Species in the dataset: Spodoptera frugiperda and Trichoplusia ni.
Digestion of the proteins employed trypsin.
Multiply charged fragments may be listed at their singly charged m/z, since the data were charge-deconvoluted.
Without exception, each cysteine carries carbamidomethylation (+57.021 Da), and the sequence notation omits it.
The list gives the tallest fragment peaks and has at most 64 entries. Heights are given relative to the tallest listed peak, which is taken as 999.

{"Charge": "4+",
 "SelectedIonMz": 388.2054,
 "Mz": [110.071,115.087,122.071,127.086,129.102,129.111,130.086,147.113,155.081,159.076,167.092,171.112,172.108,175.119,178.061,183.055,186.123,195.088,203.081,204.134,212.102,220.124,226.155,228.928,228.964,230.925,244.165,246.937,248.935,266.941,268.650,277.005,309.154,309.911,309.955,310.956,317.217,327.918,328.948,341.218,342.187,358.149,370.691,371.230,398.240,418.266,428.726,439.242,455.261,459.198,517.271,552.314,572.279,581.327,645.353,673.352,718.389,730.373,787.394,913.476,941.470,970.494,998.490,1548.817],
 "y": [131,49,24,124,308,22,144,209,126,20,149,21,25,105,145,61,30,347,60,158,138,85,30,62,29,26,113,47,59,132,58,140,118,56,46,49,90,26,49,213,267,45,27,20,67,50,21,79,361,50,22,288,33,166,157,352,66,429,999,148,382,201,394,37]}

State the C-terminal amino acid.
K, that is, lysine.

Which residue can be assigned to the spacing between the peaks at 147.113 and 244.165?
Observed difference: 97.052. Matching residue: proline (P). Residue mass: 97.053.

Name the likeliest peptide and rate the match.
NPPNIHNFIQMPK
Match confidence: 90%

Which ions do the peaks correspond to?
imm H 110.07; y1-H2O 129.10; y1-NH3 130.09; y1 147.11; b2 212.10; y2-H2O 226.16; y2 244.17; b3 309.15; y7²⁺ 439.24; prec³⁺ 517.27; a6 645.35; b6 673.35; y12²⁺ 718.39; b7 787.39

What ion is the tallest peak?
Ion b7 is the peak at m/z 787.394: the first 7 residues (NPPNIHN), charge 1+.

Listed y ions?
y1, y2, y7 and y12.

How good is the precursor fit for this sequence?
That is an error of +3.5 ppm, since the calculated m/z is 388.2041.

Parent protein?
Uncharacterized protein LOC126911485 (LOC126911485, A0A9R0DWG8, Spodoptera frugiperda), residues 468 to 480 (other genes whose proteins hold it: 1).